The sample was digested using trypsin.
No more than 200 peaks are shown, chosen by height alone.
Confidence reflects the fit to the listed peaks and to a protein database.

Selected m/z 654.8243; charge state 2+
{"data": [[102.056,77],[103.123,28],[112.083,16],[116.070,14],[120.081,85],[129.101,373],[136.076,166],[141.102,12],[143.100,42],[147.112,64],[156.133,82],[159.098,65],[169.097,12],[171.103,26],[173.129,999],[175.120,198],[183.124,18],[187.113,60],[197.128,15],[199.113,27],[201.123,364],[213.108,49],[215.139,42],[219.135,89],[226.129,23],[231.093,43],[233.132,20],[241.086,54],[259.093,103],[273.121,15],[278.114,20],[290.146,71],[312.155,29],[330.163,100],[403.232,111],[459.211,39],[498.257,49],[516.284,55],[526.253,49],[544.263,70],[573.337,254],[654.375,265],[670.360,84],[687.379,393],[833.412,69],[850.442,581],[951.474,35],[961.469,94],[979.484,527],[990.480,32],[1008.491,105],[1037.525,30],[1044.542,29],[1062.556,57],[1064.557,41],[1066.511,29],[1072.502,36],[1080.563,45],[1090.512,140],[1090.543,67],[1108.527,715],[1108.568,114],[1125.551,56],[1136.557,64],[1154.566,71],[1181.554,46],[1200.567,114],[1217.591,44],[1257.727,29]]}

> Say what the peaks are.
- y1 +R, 175.120
- y2 +D, 290.146
- y3 +L, 403.232
- y5 +GL, 573.337
- y6 +N, 687.379
- y7 +Y, 850.442
- y8 +E, 979.484
- y9 +E, 1108.527
- b2 +SL, 201.123
- b3 +E, 330.163
- b4 +E, 459.211
- y2-NH3, 273.121
- y7-NH3, 833.412
- y8-H2O, 961.469
- y9-H2O, 1090.512
- b3-H2O, 312.155
- a2, 173.129
- int(EE), 259.093
- int(YN), 278.114
- imm E, 102.056
- imm Y, 136.076

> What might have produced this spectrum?
SLEEYNGLLDR, 99%

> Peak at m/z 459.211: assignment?
m/z 459.211 = b4; the first 4 residues (SLEE), charge 1+.

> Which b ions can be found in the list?
b2, b3 and b4.

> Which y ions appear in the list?
y1, y2, y3, y5, y6, y7, y8 and y9.

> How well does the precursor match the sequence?
The calculated value is m/z 654.8251, and the resulting error is -1.3 ppm.